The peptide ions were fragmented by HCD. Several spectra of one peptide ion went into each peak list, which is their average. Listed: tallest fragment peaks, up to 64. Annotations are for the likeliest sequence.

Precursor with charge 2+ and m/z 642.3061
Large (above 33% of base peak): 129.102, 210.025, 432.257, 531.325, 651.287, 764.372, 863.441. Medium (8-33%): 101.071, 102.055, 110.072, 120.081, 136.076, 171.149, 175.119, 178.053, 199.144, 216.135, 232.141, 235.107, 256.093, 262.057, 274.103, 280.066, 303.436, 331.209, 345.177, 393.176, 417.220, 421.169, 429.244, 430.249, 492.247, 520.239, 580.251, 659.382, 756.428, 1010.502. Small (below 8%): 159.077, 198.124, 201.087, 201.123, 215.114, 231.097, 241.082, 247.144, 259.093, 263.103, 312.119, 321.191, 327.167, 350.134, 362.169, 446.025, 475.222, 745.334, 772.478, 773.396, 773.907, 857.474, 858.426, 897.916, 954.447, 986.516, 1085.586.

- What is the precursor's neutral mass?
  1282.598 Da [(m/z − 1.00728) × 2].

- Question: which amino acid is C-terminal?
  Arginine (R)

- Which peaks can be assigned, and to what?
  764.372,y7
651.287,y6
863.441,y8
274.103,b3
580.251,y5
393.176,a4
232.141,y2
421.169,b4
256.093,b3-H2O
175.119,y1
120.081,immonium F
417.220,y4
101.071,immonium Q
1010.502,y9
492.247,a5
520.239,b5
350.134,SDF internal
159.077,b2
215.114,y2-NH3
362.169,DFV internal

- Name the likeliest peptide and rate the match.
  ASDFVLAM(+31.99)GQGR
Match confidence: 99%

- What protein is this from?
  Trigger factor (tig, P0A850), residues 182 to 193.

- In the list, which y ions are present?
  y1, y2, y4, y5, y6, y7, y8 and y9.